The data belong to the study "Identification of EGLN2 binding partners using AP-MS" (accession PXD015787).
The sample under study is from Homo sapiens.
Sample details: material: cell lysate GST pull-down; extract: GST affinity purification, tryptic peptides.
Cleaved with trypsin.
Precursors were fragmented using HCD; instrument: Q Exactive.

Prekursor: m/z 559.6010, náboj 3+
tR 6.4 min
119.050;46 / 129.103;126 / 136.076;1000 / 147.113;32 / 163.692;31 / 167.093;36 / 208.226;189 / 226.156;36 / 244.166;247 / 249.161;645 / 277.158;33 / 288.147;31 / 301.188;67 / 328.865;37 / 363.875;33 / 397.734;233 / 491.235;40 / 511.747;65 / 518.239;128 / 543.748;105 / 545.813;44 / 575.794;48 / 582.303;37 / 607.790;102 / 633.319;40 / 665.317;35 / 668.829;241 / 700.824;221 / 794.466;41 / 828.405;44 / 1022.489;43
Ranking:
1. YIADKH(cam)NM(ox)LGGC(cam)PK - 60%
2. YIADK(cam)HNM(ox)LGGC(cam)PK - 10%
Too few site-determining ions to place the modification firmly.
Fragment assignments, taking the likeliest candidate: 147.113 y1 +K, 244.166 y2 +P, 518.239 y5 +GGC(cam), 543.748 y9(2+), 607.790 y10(2+) +K, 665.317 y11(2+) +D, 700.824 y12(2+) +A, 277.158 b2 +YI, 129.103 y1-H2O, 226.156 y2-H2O, 828.405 y8-CH4SO, 1022.489 y9-CH4SO, 511.747 y9-CH4SO(2+), 575.794 y10-CH4SO(2+), 668.829 y12-CH4SO(2+), 249.161 a2, 136.076 imm. Y